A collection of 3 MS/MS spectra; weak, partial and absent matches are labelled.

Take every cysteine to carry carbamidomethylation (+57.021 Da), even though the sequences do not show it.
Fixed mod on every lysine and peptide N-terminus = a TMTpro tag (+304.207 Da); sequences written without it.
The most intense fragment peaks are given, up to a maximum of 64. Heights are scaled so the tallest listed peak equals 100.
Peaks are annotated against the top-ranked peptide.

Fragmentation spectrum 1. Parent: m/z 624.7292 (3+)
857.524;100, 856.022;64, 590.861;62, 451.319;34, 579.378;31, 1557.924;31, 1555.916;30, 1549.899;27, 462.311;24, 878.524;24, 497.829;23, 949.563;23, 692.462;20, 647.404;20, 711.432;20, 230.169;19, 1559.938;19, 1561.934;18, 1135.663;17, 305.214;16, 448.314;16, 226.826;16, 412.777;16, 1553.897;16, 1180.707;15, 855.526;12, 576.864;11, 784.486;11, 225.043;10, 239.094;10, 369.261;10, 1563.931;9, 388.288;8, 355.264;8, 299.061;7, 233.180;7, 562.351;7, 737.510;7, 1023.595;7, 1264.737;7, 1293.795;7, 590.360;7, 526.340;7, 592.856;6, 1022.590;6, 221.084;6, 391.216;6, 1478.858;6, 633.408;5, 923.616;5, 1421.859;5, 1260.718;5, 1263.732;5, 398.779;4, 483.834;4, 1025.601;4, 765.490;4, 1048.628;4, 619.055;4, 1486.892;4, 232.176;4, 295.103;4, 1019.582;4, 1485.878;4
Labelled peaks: 590.86 [b6^2+], 451.32 [y1], 579.38 [y2], 462.31 [b3^2+], 878.52 [y5], 497.83 [b4^2+], 949.56 [y6], 692.46 [y3], 647.40 [b7^2+], 711.43 [b8^2+], 1135.66 [y8], 305.21 [tag ion], 412.78 [b2^2+], 1180.71 [b6], 369.26 [b1^2+], 562.35 [y2-NH3], 737.51 [b1], 1293.80 [b7], 526.34 [b5^2+], 923.62 [b3], 1421.86 [b8], 1048.63 [y7], 619.06 [parent-NH3^3+]
Possible peptides: {"KSVAGEIQK": "99%"}
Bonds covered: 8 of 8
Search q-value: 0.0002
From protein: Microtubule binding protein (Bd1167, Q6MNS1)
Protein positions: 338-346
Precursor neutral mass: 1871.166 Da

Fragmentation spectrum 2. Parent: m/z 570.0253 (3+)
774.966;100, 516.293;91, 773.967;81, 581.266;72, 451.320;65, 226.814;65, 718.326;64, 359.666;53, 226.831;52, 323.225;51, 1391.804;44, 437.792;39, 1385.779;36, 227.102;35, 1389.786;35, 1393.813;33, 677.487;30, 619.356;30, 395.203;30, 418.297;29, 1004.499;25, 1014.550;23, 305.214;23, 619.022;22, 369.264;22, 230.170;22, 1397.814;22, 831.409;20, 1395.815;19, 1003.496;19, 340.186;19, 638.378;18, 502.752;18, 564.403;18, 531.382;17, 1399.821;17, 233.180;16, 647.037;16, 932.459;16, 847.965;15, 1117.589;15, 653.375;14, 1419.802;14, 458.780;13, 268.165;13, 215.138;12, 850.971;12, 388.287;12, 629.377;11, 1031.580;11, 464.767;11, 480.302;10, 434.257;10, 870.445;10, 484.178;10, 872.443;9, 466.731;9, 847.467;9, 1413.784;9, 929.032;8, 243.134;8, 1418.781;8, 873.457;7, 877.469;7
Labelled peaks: 516.29 [b6^2+], 451.32 [y1], 677.49 [y3], 418.30 [b1], 1014.55 [b6-NH3], 305.21 [tag ion], 564.40 [y2], 531.38 [b2], 458.78 [b5^2+], 629.38 [b8^2+], 1031.58 [b6]
Possible peptides: {"LINRDDLIK": "75%", "IINRDDLIK": "20%"}
The sequence fits with Ile and with Leu.
Precursor neutral mass: 1707.054 Da

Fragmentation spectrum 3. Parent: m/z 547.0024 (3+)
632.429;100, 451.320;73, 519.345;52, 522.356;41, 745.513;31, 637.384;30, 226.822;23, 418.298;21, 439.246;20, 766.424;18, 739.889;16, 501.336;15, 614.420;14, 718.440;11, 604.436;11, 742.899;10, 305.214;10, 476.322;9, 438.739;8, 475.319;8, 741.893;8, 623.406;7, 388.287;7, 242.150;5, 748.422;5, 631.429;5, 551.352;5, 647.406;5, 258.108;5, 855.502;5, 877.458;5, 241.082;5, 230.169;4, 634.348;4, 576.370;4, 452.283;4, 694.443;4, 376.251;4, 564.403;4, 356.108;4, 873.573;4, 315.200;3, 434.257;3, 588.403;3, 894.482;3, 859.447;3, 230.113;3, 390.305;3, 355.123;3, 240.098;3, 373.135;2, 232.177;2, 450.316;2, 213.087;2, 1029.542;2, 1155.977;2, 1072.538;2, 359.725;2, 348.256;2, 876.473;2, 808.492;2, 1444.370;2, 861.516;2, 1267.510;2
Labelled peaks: 632.43 [b3], 451.32 [y1], 519.35 [b2], 522.36 [y2], 745.51 [b4], 637.38 [y3], 418.30 [b1], 766.42 [y4], 501.34 [b2-H2O], 614.42 [b3-H2O], 604.44 [a3], 305.21 [tag ion], 438.74 [y5-H2O^2+], 242.15 [internal LQ], 748.42 [y4-H2O], 258.11 [internal QE], 877.46 [y5-NH3], 873.57 [b5], 894.48 [y5], 230.11 [internal QE-CO], 390.31 [a1], 355.12 [internal QED-H2O], 240.10 [internal QE-H2O], 373.14 [internal QED], 876.47 [y5-H2O]
Possible peptides: {"LTLLQEDAK": "99%"}
Bonds covered: 8 of 8
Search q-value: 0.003
From protein: Microtubule binding protein (Bd1167, Q6MNS1)
Protein positions: 97-105
Precursor neutral mass: 1637.985 Da

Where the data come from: The sample material stems from Bdellovibrio bacteriovorus HD100. Digested with trypsin. Instrument for these spectra: Orbitrap Fusion Lumos.